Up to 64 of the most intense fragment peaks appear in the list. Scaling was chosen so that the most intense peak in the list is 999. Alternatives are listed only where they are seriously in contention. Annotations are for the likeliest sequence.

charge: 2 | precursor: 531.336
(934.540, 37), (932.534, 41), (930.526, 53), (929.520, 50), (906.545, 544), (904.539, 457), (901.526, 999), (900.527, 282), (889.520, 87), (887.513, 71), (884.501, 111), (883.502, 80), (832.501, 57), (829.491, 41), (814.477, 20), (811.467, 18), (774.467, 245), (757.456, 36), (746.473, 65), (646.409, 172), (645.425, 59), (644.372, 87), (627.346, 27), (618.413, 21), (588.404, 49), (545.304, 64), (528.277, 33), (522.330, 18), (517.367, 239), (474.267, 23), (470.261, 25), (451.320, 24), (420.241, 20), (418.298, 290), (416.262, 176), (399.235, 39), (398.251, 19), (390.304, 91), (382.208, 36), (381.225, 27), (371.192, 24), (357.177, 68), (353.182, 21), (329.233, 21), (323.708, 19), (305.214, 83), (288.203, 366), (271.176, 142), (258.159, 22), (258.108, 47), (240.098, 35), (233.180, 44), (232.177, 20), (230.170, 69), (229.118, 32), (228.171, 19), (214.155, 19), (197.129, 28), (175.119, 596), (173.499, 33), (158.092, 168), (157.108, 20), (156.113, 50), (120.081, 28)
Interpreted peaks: 175.119 y1+ +R | 288.203 y2+ +L | 474.267 y4+ +GE | 545.304 y5+ +A | 644.372 y6+ +V | 418.298 b1+ +(+304.21)-L | 517.367 b2+ +V | 588.404 b3+ +A | 645.425 b4+ +G | 774.467 b5+ +E | 157.108 y1-H2O+ | 158.092 y1-NH3+ | 271.176 y2-NH3+ | 399.235 y3-H2O+ | 528.277 y5-NH3+ | 627.346 y6-NH3+ | 390.304 a1+ | 746.473 a5+ | 522.330 p-H2O++ | 240.098 internal AGE-H2O | 258.108 internal AGE | 357.177 internal VAGE | 371.192 internal AGEL | 305.214 intact tag
Best match: (+304.21)-LVAGELR
Confidence in the match: very strong
Mods: a TMTpro tag on the N-terminus | Chemical formula: C41[13C]7H85N11[15N]2O13 | Explained intensity: 42% | Bonds covered: 6 of 6 | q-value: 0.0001 | From protein: Immunoglobulin superfamily member 8 (Igsf8, A0A8I6ANQ3) | Protein positions: 286-292 | Taxon: Rattus norvegicus | Observed mass: 1060.657 Da

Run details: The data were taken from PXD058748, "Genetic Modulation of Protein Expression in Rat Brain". Sampled organism(s): Rattus norvegicus. Sample conditions: material: whole brain. Digestion enzyme: trypsin. Fragment spectra were generated by HCD and measured on Orbitrap Fusion.